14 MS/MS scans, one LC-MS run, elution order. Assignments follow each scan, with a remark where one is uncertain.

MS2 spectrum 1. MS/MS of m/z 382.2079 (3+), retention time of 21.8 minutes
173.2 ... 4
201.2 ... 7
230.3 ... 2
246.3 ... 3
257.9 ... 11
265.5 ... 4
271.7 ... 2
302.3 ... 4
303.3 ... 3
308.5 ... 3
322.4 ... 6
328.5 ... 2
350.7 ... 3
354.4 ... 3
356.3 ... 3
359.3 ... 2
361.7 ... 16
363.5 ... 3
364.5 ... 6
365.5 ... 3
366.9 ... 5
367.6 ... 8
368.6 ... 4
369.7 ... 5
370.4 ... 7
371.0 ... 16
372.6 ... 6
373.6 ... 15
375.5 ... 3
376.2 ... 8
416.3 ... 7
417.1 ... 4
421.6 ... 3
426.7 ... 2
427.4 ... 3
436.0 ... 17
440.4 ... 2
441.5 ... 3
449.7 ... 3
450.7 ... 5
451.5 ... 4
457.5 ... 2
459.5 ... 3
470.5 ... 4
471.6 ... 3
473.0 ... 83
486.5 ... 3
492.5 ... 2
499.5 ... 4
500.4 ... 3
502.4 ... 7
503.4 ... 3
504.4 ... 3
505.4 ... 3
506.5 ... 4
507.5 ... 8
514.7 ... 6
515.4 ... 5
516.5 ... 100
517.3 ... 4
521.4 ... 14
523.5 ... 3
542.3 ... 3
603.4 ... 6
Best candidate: unidentified

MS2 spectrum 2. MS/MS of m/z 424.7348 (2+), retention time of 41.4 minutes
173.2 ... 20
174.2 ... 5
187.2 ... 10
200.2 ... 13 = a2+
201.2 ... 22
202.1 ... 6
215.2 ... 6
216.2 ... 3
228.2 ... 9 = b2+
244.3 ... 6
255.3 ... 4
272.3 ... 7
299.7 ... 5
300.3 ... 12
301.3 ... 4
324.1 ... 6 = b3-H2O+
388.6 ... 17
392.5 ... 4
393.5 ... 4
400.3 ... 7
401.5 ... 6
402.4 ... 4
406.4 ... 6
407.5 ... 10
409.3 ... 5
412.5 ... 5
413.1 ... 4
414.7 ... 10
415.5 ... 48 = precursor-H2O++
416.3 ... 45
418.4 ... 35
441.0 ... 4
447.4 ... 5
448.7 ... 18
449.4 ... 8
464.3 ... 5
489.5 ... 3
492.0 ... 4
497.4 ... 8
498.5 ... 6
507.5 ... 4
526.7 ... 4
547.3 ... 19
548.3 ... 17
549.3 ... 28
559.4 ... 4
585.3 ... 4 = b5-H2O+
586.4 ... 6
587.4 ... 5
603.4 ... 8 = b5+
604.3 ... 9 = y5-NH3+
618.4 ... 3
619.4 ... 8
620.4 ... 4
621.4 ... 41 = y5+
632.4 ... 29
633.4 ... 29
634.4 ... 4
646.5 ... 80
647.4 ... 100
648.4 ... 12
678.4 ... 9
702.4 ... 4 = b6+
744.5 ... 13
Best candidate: NLNNFVK, favoured, 70%

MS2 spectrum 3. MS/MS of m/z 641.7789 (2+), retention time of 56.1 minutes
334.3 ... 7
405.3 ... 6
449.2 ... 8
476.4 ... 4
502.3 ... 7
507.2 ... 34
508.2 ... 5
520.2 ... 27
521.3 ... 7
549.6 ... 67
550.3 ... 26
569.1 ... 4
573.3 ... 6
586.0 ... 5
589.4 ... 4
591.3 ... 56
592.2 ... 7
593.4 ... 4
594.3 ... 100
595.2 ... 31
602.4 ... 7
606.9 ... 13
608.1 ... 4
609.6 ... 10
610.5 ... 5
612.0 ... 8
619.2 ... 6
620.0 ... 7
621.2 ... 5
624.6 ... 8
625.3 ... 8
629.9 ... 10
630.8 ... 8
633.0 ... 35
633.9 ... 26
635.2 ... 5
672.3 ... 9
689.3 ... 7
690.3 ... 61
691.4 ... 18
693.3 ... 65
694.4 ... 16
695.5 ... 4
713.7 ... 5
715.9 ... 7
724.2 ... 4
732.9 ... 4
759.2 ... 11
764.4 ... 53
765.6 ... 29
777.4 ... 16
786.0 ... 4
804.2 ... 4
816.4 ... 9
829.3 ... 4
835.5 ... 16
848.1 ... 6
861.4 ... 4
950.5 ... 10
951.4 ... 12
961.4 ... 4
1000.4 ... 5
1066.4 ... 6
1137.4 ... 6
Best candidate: unidentified

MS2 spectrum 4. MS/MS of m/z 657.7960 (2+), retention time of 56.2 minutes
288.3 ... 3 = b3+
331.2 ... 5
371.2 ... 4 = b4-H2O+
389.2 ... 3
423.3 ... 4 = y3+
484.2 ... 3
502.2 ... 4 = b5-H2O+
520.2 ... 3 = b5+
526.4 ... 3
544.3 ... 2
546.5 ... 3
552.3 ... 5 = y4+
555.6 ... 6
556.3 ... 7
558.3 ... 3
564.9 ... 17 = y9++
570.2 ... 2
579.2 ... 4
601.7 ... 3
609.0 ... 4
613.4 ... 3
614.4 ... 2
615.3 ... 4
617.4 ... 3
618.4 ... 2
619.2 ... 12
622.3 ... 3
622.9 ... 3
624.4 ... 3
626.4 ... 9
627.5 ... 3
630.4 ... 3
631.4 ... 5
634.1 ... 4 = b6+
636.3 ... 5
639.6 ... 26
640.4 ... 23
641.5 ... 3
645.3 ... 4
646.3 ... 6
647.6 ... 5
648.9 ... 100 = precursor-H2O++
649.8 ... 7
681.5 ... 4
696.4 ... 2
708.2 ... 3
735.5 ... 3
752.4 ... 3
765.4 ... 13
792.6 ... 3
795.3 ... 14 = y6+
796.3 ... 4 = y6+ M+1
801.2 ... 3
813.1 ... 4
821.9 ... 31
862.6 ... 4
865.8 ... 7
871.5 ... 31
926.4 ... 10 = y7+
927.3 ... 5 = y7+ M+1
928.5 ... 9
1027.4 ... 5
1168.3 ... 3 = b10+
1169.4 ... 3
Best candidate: ADTTMNEEYLK, secure, 99%
Modified residues: none
Precursor mass error: -2.6 ppm
Bond coverage: 8 of 10
Organism: Magallana gigas

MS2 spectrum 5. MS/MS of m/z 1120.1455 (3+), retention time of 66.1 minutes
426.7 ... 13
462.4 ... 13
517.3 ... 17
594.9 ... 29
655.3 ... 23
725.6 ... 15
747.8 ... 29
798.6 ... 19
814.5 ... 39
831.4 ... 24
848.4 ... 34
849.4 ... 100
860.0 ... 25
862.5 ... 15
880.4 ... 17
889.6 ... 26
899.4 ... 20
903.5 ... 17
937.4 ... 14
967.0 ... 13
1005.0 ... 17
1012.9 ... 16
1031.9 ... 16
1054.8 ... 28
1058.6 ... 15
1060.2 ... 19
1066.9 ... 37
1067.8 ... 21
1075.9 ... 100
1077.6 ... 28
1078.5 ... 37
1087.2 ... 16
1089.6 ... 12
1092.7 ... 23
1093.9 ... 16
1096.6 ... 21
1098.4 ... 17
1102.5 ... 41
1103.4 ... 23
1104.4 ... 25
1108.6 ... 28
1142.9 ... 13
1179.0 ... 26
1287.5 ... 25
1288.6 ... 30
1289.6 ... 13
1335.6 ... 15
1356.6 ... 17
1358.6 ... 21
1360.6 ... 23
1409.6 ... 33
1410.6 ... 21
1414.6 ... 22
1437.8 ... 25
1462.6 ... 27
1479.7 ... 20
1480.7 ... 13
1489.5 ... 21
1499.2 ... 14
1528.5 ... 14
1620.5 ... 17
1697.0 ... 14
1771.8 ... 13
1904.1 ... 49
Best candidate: no reliable match

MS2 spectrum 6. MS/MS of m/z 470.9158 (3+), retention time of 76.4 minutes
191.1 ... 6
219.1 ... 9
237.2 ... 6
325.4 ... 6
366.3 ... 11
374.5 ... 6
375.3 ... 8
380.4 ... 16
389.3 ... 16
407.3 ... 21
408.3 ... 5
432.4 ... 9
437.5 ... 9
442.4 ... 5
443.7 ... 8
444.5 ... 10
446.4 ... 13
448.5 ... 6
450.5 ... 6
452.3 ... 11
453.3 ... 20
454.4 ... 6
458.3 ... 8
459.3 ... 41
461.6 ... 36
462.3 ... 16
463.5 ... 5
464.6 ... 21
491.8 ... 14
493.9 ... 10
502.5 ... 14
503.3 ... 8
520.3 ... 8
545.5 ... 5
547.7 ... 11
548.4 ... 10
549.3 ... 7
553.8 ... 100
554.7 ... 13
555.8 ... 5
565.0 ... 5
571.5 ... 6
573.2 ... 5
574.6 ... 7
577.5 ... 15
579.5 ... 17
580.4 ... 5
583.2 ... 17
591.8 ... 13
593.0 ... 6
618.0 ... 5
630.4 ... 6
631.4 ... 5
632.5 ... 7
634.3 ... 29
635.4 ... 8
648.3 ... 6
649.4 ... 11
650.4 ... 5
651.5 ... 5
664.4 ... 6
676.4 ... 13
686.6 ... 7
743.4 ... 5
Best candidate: no reliable match

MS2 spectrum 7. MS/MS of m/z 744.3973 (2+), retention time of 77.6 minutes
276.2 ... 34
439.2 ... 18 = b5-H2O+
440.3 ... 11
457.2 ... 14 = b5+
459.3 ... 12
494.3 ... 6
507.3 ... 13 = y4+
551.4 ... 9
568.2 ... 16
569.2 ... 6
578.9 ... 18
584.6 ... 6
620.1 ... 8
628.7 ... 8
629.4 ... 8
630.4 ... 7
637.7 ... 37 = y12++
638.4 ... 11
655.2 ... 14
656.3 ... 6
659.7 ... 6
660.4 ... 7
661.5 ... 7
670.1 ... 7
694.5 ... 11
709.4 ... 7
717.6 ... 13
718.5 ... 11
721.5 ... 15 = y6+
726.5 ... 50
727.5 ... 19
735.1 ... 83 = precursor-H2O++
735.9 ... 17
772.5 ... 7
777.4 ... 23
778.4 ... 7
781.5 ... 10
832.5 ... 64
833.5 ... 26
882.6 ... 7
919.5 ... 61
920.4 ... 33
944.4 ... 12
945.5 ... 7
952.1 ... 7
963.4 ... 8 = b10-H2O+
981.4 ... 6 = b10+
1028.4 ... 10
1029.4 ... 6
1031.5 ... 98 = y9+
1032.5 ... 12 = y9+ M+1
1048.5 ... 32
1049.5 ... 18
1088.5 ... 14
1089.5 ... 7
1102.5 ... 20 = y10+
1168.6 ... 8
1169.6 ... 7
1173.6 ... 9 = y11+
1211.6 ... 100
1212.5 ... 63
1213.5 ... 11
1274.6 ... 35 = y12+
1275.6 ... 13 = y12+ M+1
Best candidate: NVTAAPNVTIGQFR, favoured, 65%

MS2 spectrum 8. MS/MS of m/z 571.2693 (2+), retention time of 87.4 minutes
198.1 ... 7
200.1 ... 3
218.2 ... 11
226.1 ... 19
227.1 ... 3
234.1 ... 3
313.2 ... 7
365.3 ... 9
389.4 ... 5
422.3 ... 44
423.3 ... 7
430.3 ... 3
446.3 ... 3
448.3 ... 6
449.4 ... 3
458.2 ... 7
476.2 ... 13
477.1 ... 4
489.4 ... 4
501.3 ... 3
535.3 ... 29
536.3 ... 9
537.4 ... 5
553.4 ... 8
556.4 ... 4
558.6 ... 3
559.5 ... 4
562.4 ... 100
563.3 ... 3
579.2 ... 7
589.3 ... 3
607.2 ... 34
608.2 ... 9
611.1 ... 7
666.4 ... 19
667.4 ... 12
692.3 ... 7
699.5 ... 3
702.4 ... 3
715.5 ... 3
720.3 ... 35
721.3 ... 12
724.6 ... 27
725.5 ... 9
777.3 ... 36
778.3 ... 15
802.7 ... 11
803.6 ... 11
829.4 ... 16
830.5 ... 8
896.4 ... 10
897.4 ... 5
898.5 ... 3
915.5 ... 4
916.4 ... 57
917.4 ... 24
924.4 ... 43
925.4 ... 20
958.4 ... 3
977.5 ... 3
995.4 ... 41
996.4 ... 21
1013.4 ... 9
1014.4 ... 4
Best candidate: no confident match

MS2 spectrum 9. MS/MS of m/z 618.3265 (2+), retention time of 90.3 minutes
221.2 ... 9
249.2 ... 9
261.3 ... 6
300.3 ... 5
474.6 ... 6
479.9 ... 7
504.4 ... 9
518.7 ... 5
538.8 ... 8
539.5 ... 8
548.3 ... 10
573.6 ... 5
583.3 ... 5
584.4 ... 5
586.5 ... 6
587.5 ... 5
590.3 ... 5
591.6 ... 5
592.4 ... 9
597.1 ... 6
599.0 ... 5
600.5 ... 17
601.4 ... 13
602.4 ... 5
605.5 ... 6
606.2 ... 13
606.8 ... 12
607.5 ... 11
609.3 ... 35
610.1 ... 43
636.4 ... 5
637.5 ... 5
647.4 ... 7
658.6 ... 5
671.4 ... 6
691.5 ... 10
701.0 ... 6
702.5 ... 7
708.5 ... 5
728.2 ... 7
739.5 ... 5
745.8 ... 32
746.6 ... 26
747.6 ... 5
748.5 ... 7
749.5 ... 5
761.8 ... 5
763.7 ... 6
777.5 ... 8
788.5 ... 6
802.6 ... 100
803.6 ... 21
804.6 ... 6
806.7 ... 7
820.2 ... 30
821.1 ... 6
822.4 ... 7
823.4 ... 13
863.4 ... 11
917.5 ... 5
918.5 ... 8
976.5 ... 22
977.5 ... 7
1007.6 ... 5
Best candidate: unknown

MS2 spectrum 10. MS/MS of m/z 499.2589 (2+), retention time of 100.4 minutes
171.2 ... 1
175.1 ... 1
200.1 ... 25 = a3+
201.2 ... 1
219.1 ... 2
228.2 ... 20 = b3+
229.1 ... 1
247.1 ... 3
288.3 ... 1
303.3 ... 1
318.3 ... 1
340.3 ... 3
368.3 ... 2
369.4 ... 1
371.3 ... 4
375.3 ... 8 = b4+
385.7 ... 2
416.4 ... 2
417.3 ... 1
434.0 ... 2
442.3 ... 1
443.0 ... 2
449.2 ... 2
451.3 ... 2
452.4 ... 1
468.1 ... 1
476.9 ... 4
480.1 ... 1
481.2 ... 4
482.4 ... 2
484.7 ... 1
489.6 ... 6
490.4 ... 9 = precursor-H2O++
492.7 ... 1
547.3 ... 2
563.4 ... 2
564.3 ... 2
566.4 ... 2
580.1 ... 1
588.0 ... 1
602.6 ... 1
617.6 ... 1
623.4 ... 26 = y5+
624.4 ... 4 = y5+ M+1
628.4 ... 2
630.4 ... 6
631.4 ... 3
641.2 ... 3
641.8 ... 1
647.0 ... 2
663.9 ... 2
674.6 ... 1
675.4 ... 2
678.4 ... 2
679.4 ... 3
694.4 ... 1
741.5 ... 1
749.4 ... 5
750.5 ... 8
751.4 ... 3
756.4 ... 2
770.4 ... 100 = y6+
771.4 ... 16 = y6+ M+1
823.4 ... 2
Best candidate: GGLFVDSFR, outside chance, 35%

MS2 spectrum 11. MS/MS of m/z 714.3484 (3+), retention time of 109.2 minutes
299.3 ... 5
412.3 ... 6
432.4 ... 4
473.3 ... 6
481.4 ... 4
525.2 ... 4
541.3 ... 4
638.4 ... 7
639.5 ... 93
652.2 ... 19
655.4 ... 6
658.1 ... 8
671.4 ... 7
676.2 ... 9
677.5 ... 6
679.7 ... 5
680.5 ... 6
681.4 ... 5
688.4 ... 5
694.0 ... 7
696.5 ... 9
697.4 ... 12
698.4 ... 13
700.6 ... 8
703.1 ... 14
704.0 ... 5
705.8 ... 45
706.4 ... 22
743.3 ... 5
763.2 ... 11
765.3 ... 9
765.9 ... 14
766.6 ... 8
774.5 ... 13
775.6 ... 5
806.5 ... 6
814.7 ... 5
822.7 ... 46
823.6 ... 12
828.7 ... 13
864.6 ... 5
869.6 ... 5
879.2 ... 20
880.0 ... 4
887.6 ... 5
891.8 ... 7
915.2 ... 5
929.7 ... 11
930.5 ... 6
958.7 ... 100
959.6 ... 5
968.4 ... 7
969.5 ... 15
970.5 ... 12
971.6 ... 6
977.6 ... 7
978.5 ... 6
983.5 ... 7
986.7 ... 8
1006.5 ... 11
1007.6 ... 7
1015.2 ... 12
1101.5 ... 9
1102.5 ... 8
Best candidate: no confident match

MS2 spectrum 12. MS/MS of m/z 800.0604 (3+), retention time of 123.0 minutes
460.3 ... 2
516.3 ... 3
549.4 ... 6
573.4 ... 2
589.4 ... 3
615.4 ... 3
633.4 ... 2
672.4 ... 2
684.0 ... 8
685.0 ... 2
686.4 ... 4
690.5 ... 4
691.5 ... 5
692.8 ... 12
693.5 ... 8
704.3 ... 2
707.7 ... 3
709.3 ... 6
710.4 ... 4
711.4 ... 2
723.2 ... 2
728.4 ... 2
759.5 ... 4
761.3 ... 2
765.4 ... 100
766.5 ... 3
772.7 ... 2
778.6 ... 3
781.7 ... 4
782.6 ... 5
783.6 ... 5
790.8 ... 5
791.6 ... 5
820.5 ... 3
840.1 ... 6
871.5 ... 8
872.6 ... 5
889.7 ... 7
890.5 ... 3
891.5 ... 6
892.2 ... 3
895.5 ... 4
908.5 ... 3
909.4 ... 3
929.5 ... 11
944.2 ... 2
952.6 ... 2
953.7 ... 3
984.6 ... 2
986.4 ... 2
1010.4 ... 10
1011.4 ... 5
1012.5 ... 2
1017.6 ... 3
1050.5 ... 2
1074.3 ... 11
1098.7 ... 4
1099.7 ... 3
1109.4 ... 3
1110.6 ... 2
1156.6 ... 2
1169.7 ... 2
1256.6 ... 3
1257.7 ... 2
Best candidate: not identified

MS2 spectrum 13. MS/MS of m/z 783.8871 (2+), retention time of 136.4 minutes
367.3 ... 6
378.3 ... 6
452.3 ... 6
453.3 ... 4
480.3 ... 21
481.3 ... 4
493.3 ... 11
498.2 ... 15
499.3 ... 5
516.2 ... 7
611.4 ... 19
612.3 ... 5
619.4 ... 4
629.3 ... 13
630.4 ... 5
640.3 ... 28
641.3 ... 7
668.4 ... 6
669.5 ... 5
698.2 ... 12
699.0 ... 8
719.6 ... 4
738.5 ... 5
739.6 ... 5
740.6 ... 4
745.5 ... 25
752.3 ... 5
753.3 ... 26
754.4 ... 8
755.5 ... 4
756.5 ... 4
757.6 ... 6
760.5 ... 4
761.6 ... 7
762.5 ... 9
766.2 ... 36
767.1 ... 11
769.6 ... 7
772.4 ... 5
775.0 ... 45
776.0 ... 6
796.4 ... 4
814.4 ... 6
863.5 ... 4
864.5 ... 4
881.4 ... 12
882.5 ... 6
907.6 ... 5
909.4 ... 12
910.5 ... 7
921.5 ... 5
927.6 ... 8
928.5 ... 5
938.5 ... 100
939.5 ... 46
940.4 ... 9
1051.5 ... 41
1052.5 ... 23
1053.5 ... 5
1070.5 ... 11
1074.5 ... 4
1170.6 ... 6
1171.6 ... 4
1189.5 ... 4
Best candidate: not identified

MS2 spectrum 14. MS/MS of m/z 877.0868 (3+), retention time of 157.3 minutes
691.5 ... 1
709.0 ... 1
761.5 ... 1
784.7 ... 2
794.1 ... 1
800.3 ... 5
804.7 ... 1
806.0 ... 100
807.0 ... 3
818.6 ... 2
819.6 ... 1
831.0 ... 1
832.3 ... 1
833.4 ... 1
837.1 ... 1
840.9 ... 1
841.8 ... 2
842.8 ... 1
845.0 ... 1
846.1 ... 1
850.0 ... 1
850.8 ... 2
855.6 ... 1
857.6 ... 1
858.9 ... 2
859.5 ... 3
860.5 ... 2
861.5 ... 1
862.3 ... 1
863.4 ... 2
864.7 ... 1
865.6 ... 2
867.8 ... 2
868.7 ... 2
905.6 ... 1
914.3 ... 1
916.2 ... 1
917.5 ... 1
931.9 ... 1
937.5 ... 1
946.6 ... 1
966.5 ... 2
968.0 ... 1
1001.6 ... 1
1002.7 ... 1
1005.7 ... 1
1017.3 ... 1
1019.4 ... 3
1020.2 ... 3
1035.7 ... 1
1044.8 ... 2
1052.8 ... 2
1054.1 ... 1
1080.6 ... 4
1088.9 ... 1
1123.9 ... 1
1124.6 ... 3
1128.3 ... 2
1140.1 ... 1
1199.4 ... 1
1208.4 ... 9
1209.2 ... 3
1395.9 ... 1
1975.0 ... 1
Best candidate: not identified

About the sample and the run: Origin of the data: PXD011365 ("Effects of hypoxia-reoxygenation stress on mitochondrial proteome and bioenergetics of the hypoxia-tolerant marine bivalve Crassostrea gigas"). Sampled organism(s): Magallana gigas. Gill mitochondria isolated; total proteins separated by 1D PAGE and in-gel trypsin digested (LTQ Orbitrap Classic), or phosphoproteins enriched with Pro-Q Diamond, short 1D PAGE cleanup, in-gel digestion, StageTips; C18 nanoLC, data-dependent CID MS/MS on LTQ Orbitrap Velos. Sample conditions: material: gill mitochondria; extract: phosphoprotein-enriched mitochondrial proteins. The peptides come from proteins digested with trypsin. The spectra were recorded with CID fragmentation. Fragments were measured at unit resolution, so match them within 0.5 m/z.